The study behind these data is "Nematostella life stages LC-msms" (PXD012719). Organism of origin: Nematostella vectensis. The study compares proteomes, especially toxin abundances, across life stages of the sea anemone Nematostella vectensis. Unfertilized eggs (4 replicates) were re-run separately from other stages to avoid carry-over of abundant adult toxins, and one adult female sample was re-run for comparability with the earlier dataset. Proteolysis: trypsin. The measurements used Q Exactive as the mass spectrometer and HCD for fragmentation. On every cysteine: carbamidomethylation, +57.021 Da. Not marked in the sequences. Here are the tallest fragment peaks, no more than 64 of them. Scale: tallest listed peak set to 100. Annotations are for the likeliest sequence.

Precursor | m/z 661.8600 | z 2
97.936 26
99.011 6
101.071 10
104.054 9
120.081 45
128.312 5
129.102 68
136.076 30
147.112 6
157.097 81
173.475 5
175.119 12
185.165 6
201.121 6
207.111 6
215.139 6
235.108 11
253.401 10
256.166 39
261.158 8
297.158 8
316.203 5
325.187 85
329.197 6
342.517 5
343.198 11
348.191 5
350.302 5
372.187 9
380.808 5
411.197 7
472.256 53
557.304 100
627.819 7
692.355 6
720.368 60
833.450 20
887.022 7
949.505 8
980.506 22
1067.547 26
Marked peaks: 557.30: y5, 325.19: b3-H2O, 157.10: b1, 129.10: a1, 720.37: y6, 472.26: b4-H2O, 120.08: imm(F), 256.17: b2, 136.08: imm(Y), 1067.55: y9, 980.51: y8, 833.45: y7, 235.11: internal-SF, 343.20: b3, 101.07: imm(Q), 372.19: y3-NH3, 261.16: y2, 297.16: internal-PAQ, 411.20: internal-PAQN, 147.11: y1, 207.11: internal-SF-CO, 348.19: internal-SFL
Putative IDs:
* [+43.0058]-LVSFLYPAQNK [0.90]
PTMs: carbamylation on the N-terminus
Formula: C62H95N15O17
Calculated mass: 1321.7030 Da
Precursor error: +1.8 ppm
Intensity explained: 83%
Bond coverage: 8 of 10
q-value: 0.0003
Stretches of unproven order: P7-Q9